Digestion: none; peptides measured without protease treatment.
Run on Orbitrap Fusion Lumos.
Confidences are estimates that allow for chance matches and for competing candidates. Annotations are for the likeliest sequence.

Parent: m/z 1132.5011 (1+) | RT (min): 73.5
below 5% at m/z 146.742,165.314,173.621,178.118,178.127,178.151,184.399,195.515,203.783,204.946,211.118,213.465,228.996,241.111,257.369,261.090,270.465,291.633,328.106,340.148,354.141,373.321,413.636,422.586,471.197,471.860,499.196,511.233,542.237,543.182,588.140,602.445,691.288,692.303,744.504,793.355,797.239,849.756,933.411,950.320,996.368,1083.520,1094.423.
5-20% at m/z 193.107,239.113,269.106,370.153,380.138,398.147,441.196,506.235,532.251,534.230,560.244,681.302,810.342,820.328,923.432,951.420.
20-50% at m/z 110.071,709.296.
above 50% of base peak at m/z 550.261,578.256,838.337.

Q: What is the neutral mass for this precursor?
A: 1131.494 Da = 1 × (m/z − 1.00728).

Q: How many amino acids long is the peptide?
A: Number of residues: 9.

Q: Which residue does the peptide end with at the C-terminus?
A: It is tyrosine (Y).

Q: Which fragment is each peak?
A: imm. H = 110.071 | internal TH-CO = 211.118 | internal TH = 239.113 | internal HM-CO = 241.111 | internal ME = 261.090 | internal HM = 269.106 | b3 = 340.148 | internal DTH = 354.141 | internal THM = 370.153 | internal HME-H2O = 380.138 | internal HME = 398.147 | b4 = 441.196 | internal THME = 499.196 | internal HMEL = 511.233 | a5 = 550.261 | b5-H2O = 560.244 | b5 = 578.256 | a6 = 681.302 | b6-H2O = 691.288 | y5 = 692.303 | b6 = 709.296 | y6 = 793.355 | a7 = 810.342 | b7-H2O = 820.328 | b7 = 838.337 | a8 = 923.432 | b8-H2O = 933.411 | b8 = 951.420

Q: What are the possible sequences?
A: (pyro)-QLDTHMELY
Match confidence: confident

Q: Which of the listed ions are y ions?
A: y5 and y6.

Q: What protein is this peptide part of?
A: Microtubule-actin cross-linking factor 1, isoforms 6/7 (MACF1, O94854), residues 2498 to 2506.

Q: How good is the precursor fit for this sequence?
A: The error is +2.8 ppm, given a calculated m/z of 1132.4979.